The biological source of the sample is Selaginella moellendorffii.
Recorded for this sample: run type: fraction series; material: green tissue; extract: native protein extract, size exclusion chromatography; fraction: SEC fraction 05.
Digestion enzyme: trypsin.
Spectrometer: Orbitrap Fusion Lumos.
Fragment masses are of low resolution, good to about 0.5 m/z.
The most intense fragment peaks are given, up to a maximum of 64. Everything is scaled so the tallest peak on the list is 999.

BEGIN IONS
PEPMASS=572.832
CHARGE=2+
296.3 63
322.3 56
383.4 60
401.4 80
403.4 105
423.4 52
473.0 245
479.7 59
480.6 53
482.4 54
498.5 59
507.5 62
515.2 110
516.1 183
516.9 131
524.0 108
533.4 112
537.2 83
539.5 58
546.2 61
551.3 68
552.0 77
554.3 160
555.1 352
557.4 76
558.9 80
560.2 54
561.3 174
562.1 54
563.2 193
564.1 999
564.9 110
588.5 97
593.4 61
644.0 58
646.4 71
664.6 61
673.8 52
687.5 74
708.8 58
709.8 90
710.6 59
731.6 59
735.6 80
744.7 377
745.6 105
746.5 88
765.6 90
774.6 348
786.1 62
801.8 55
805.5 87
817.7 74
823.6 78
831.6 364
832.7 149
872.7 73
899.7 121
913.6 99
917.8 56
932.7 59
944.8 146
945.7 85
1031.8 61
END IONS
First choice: LSLSGVNLDVK, probability 0.99
PTMs: none | Chemical formula: C50H89N13O17 | Precursor neutral mass: 1143.649 Da | Order taken from the database: N7-D9, V10-K11
Assigned peaks: 296.3 -> b3-H2O+; 383.4 -> b4-H2O+; 401.4 -> b4+; 473.0 -> y9++; 539.5 -> b6-H2O+; 557.4 -> b6+; 564.1 -> parent-H2O++; 588.5 -> y5+; 687.5 -> y6+; 744.7 -> y7+; 745.6 -> y7+ 13C; 831.6 -> y8+; 832.7 -> y8+ 13C; 899.7 -> b9+; 944.8 -> y9+; 945.7 -> y9+ 13C; 1031.8 -> y10+